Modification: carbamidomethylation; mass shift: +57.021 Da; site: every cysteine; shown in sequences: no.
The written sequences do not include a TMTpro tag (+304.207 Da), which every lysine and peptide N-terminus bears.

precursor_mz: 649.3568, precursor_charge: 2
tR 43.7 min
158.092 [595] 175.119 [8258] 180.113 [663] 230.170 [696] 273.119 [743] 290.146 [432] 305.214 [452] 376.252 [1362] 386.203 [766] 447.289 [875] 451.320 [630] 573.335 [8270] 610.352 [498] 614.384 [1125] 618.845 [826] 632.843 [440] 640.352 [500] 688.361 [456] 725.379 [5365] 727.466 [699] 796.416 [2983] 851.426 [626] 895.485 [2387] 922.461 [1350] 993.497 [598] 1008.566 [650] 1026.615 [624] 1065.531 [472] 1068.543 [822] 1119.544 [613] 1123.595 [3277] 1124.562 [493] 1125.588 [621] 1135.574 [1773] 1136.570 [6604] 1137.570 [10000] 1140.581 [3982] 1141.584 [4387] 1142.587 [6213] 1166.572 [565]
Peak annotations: 175.119 y_1 +R | 290.146 y_2 +D | 573.335 y_5 +AVL | 688.361 y_6 +D | 851.426 y_7 +Y | 922.461 y_8 +A | 376.252 b_1 +A | 447.289 b_2 +A | 610.352 b_3 +Y | 725.379 b_4 +D | 796.416 b_5 +A | 895.485 b_6 +V | 1008.566 b_7 +L | 1123.595 b_8 +D | 158.092 y_1-17 | 273.119 y_2-17 | 386.203 y_3-17 | 640.352 parent-18^2 | 305.214 whole tag
Call: AAYDAVLDR (prob. 99%)
Molecular formula: C51[13C]7H93N13[15N]2O18 | Monoisotopic mass: 1296.6999 Da | Error: -0.6 ppm | Taxon: Mus musculus | Cleavage: one end was not made by the enzyme | Order not shown by the fragments: none

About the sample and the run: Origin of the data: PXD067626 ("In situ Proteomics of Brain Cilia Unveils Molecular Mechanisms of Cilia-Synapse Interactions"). The biological material was derived from Mus musculus. Conditions of this sample: extract: streptavidin-enriched biotinylated proteins; fraction: fraction 3. Protein digestion was performed with trypsin. Precursor fragmentation: HCD.